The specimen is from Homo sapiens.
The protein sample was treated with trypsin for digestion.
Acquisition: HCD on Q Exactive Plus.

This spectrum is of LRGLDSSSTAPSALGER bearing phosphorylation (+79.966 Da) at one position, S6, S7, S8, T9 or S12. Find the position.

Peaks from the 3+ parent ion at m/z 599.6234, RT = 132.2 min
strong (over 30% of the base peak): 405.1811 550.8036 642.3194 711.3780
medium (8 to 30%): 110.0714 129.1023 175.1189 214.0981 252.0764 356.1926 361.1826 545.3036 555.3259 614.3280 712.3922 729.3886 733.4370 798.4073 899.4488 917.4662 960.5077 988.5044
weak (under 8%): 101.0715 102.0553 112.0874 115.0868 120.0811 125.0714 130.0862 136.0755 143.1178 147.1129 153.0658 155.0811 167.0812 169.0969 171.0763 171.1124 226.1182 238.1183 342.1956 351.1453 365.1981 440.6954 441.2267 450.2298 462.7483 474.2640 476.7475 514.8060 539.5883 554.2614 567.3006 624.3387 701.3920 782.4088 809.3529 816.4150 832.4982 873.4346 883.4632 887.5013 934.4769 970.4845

The modification must be on S12, not on T9, to fit y7(2+) at 405.1811, b9 at 917.4662 and b10 at 988.5044. The fragment evidence, y7(2+) at 405.1811, b9 at 917.4662 and b10 at 988.5044, agrees with S12 but not with S8. Ion evidence (y8(2+) at 440.6954, b8 at 816.4150 and b9 at 917.4662) fits S12, not S7. Localized to S12: LRGLDSSSTAPS[Phospho]ALGER.

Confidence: 99%
Ions assigned: 102.0553 (immonium E) | 112.0874 (immonium R-NH3) | 143.1178 (internal-GL-CO) | 169.0969 (internal-AP) | 171.1124 (internal-GL) | 175.1189 (y1) | 356.1926 (b7-H2O(2+)) | 361.1826 (y3) | 365.1981 (b7(2+)) | 405.1811 (y7(2+)) | 440.6954 (y8(2+)) | 450.2298 (b9-H2O(2+)) | 474.2640 (y4) | 545.3036 (y5) | 555.3259 (b5) | 614.3280 (y6-H3PO4) | 701.3920 (a7) | 711.3780 (b7-H2O) | 729.3886 (b7) | 782.4088 (y8-H3PO4) | 798.4073 (b8-H2O) | 809.3529 (y7) | 816.4150 (b8) | 883.4632 (y9-H3PO4) | 899.4488 (b9-H2O) | 917.4662 (b9) | 960.5077 (a10) | 988.5044 (b10)